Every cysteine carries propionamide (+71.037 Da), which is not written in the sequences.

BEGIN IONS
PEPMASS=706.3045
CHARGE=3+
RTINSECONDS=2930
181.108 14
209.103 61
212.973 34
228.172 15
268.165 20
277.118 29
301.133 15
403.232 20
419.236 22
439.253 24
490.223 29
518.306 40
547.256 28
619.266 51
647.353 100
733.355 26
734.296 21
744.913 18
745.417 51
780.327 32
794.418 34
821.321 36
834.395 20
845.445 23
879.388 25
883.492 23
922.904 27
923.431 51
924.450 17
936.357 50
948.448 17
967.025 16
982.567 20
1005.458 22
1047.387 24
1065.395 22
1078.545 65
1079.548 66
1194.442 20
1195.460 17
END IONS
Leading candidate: HAPLVEFEEEDSDEREAD, probability 99%
Modifications: none | Formula: C88H129N23O38 | Monoisotopic mass: 2115.8869 Da | Precursor error: +2.3 ppm | Bonds covered: 12 of 17 | Source protein: Methylcrotonoyl-CoA carboxylase subunit alpha, mitochondrial (MCCC1, E1BGC1) | Position in protein: 732-749 | Protein's organism: Bos taurus | Neutral mass: 2115.892 Da
Identified fragments: 490.223 y4, 619.266 y5, 734.296 y6, 821.321 y7, 936.357 y8, 1065.395 y9, 1194.442 y10, 209.103 b2, 419.236 b4, 518.306 b5, 647.353 b6, 794.418 b7, 301.133 y5-18^2, 1047.387 y9-18, 181.108 a2, 277.118 internal-EF, 439.253 internal-PLVE

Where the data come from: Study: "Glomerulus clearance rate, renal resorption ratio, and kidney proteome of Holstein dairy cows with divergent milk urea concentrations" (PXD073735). The analysed material came from Bos taurus. Sample details: strain: German Holstein; material: kidney cortex and medulla; medium: total mixed ration, 15% crude protein. Digestion: trypsin. The spectra were recorded on Q Exactive HF.